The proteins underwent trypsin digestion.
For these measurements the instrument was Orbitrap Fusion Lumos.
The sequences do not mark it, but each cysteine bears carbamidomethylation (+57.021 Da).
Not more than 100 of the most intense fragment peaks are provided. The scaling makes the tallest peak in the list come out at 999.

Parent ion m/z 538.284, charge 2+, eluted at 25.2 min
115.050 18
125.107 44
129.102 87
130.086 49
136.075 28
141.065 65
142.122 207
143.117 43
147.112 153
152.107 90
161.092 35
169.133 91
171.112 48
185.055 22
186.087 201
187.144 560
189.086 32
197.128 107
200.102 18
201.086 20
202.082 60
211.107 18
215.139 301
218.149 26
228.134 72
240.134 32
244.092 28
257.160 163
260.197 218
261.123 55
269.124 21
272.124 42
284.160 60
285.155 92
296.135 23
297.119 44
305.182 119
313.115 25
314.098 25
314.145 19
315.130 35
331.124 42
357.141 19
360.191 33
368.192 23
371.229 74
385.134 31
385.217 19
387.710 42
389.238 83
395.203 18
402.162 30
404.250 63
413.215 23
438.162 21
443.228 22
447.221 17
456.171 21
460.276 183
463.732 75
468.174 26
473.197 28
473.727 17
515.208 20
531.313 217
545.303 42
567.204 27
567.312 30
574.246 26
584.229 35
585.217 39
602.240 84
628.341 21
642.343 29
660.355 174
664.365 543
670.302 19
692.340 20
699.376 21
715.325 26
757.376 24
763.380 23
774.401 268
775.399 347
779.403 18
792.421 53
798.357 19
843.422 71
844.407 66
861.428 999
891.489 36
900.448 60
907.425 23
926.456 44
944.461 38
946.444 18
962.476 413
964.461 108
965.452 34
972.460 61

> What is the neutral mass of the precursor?
1074.553 Da, obtained as 2 × (m/z − 1.00728).

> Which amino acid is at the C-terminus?
Residue: lysine (K).

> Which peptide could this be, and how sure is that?
LTSNEAAELK - secure

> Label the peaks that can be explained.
{"y1-H2O": 129.102, "y1-NH3": 130.086, "y1": 147.112, "int(TS-CO)": 161.092, "a2": 187.144, "int(TS)": 189.086, "b2-H2O": 197.128, "int(EA)": 201.086, "int(SN)": 202.082, "b2": 215.139, "int(NE)": 244.092, "y2": 260.197, "int(EAA)": 272.124, "b3-H2O": 284.160, "int(NEA-H2O)": 297.119, "int(SNE-H2O)": 313.115, "int(NEA)": 315.130, "int(SNE)": 331.124, "y3-H2O": 371.229, "y3": 389.238, "int(SNEA)": 402.162, "y4": 460.276, "y5": 531.313, "y6-H2O": 642.343, "y6": 660.355, "b7-NH3": 670.302, "y7-NH3": 757.376, "y7": 774.401, "b8-H2O": 798.357, "y8-H2O": 843.422, "y8-NH3": 844.407, "y8": 861.428, "y9-H2O": 944.461, "y9": 962.476}
Likely interfering peptide: IGGSAM[Oxidation]DAIAR [z=2] - b2 171.112, b3 228.134, y5 545.303, y6 692.340, y7 763.380, y9 907.425